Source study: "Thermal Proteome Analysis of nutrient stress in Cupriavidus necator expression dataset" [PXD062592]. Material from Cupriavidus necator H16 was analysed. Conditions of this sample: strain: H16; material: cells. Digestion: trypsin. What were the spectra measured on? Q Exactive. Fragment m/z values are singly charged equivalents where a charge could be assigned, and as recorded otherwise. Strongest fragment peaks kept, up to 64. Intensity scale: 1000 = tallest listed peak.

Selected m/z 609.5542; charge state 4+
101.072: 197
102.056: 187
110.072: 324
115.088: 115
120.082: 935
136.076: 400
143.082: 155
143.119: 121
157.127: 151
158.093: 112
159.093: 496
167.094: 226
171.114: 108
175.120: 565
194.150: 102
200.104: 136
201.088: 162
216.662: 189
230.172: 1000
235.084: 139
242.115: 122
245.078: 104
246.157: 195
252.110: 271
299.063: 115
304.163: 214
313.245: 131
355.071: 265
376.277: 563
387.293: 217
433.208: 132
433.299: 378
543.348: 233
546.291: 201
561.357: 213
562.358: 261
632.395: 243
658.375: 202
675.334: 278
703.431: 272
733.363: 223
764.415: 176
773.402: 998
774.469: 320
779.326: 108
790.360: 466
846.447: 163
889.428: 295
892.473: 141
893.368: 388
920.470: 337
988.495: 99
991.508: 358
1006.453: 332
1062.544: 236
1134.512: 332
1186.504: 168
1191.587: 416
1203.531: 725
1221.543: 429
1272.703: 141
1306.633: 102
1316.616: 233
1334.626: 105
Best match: NHGGFEHNLQSLLVVDELEER (almost certain)
Error: -0.0 ppm
Matched intensity: 40%
From protein: Deoxyguanosinetriphosphate triphosphohydrolase-like protein (dgt, Q0K670)
Location: 121-141
Organism: Cupriavidus necator
Annotation: 101.072 [Imm-Q], 102.056 [Imm-E], 110.072 [Imm-H], 120.082 [Imm-F], 158.093 [y1-NH3], 175.120 [y1], 235.084 [b2-NH3], 252.110 [b2], 304.163 [y2], 433.208 [y3], 546.291 [y4], 675.334 [y5], 779.326 [b7], 790.360 [y6], 889.428 [y7], 893.368 [b8], 988.495 [y8], 1006.453 [b9], 1134.512 [b10], 1203.531 [b11-H2O], 1221.543 [b11], 1306.633 [a12], 1316.616 [b12-H2O], 1334.626 [b12]